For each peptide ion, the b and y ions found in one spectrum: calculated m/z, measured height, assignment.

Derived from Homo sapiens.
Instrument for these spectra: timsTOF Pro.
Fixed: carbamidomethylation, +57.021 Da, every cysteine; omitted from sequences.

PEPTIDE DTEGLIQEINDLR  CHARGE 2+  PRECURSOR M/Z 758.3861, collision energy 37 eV
288.203 191 y2
346.124 154 b3
403.146 373 b4
403.230 257 y3
516.230 140 b5
517.273 373 y4
629.314 383 b6
630.357 331 y5
757.373 103 b7
759.400 292 y6
887.458 999 y7
1000.542 203 y8
1113.626 142 y9
1170.648 229 y10
1400.738 61 y12

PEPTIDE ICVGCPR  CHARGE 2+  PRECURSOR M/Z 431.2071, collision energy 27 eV
272.172 268 y2
274.122 183 b2
432.202 380 y3
489.224 516 y4
588.292 999 y5
590.242 171 b5
748.323 380 y6

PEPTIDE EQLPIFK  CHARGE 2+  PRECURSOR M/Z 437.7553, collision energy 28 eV
294.181 999 y2
371.193 355 b3
407.265 523 y3
504.318 519 y4
617.402 407 y5
745.461 796 y6

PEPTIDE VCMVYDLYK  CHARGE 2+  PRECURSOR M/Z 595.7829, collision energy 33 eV
260.106 437 b2
310.176 713 y2
391.147 405 b3
423.260 999 y3
538.287 367 y4
701.350 367 y5
800.419 319 y6
931.459 410 y7
1091.490 146 y8

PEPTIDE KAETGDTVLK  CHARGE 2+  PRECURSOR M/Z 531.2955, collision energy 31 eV
329.182 635 b3
430.230 999 b4
460.313 643 y4
602.278 867 b6
632.361 372 y6
703.326 178 b7
733.409 248 y7
802.394 790 b8
862.452 496 y8
915.478 488 b9
933.489 798 y9